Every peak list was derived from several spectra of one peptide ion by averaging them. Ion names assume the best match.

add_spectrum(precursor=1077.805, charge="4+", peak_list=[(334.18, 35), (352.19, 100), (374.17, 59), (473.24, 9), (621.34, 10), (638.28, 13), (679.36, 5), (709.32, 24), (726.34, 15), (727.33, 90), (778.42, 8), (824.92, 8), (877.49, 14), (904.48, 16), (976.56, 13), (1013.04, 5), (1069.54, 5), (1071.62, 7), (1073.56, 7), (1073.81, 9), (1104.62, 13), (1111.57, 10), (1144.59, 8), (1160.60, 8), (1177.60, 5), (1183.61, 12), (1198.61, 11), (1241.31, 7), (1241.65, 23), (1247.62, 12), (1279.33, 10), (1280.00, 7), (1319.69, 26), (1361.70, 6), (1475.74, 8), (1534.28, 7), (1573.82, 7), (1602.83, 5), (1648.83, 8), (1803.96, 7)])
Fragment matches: 679.36 [y7]; 778.42 [y8]; 877.49 [y9]; 976.56 [y10]; 1104.62 [y11]; 621.34 [y12(2+)]; 1361.70 [y25(2+)]; 1160.60 [y33(3+)]; 1279.33 [y36(3+)]; 374.17 [b3]; 473.24 [b4]; 1534.28 [b28(2+)]; 1602.83 [b29(2+)]; 1111.57 [b30(3+)]; 1144.59 [b31(3+)]; 1177.60 [b32(3+)]; 1475.74 [b27-18(2+)]; 1073.56 [precursor-17(4+)]; 334.18 [int(VAY)]; 1073.81 [precursor-17(4+) iso1]
Proposed peptide: MELVLKDAQSALTVSETTFGRDFN[Deamidated]EALVHQVVVAYAAGAR
Certainty: good
Other possibilities: none found
Formula: C190H303N51O61S
Calculated mass: 4307.1896 Da
Cleavages seen: 10 of 39
Protein's organism: Escherichia coli
Order not shown by the fragments: M1-L3, L5-D7, A8-S15, E16-V28, A34-R40

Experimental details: The sample is from Escherichia coli. The experiment used HCD for fragmentation.